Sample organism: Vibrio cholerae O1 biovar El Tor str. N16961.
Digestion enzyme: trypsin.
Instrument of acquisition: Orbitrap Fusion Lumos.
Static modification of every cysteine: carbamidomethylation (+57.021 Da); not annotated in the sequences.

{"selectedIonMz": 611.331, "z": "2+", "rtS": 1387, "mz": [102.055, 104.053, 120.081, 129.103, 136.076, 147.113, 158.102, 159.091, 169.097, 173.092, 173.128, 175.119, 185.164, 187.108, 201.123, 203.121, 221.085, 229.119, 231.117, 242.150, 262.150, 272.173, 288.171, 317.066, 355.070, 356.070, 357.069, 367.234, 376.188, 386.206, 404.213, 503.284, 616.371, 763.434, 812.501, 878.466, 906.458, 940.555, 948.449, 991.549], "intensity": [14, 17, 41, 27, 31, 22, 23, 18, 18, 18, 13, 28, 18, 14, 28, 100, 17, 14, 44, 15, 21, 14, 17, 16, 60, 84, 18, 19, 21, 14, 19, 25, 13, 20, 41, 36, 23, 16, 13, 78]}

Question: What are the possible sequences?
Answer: MVLDFLVQEK, probability 99%

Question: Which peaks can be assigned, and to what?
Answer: 102.055 = E immonium; 104.053 = M immonium; 120.081 = F immonium; 129.103 = y1-H2O+; 147.113 = y1+; 203.121 = a2+; 231.117 = b2+; 376.188 = internal LDF; 386.206 = y3-H2O+; 404.213 = y3+; 503.284 = y4+; 616.371 = y5+; 763.434 = y6+; 878.466 = y7+; 991.549 = y8+